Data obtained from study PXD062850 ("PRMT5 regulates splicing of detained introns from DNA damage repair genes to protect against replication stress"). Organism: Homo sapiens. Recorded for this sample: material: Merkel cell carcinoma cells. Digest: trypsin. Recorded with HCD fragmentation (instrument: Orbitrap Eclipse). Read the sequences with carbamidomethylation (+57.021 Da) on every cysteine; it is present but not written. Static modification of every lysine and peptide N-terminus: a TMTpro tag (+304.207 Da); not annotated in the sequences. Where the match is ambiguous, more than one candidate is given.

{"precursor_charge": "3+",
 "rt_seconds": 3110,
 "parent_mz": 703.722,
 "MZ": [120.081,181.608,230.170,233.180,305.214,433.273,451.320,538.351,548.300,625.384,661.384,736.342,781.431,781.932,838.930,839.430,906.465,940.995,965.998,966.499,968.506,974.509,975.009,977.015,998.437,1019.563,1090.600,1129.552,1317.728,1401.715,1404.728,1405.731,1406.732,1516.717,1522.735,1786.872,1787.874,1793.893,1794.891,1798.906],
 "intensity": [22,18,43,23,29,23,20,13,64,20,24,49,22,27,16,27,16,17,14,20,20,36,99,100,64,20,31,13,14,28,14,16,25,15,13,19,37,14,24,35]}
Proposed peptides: unassigned
Observed mass: 2108.144 Da